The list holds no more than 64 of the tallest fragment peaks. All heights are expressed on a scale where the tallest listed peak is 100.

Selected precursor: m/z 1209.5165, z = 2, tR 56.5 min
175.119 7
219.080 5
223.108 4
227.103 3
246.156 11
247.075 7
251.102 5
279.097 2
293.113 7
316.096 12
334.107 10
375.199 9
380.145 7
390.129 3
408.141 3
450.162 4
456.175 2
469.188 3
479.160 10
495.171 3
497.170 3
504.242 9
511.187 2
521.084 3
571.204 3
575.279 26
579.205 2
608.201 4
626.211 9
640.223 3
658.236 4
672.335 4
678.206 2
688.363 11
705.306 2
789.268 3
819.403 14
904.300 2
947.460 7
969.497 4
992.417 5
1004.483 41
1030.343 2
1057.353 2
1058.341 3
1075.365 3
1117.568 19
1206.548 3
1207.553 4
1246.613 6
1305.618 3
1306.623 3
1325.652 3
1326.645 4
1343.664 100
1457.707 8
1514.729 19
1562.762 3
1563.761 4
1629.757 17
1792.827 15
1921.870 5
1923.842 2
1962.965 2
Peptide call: DMSYEYDGNPELGQMIAEEAR, 0.99
Elemental formula: C101H152N26O39S2
Theoretical neutral mass: 2417.0151 Da
Error: +1.4 ppm
Explained intensity: 88%
Cleavages seen: 19 of 20
From protein: 3,4-dihydroxyphenylacetate 2,3-dioxygenase (hpaD, A0A6L9JIJ2)
Residues: 87-107
Species: Photorhabdus laumondii
Stretches of unproven order: D1-M2
Labelled peaks: {"y12": 1343.664, "y9": 1004.483, "y5": 575.279, "y10": 1117.568, "y14": 1514.729, "y15": 1629.757, "y16": 1792.827, "y7": 819.403, "b3-H2O": 316.096, "y6": 688.363, "y2": 246.156, "b3": 334.107, "b4-H2O": 479.160, "y3": 375.199, "b5": 626.211, "y4": 504.242, "y13": 1457.707, "int. SYE": 380.145, "int. YE": 293.113, "y1": 175.119, "b2": 247.075, "y8": 947.460, "y11": 1246.613, "int. SY": 251.102, "a2": 219.080, "y17": 1921.870, "int. SY-CO": 223.108, "y12-NH3": 1326.645, "b5-H2O": 608.201, "y12^2+": 672.335, "int. YDGN": 450.162, "b9-NH3": 1058.341, "b9": 1075.365, "int. YEYD": 571.204, "int. PE": 227.103, "int. EYD-H2O": 390.129, "y12-H2O": 1325.652, "b4": 497.170, "int. EYD": 408.141, "b9-H2O": 1057.353, "int. YD": 279.097, "int. MSYE": 511.187, "b7": 904.300, "int. YEY": 456.175}

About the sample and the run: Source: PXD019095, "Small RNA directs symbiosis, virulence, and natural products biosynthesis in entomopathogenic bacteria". The specimen is from Photorhabdus laumondii. Proteolytic enzyme: trypsin. The peptides were measured on Q Exactive.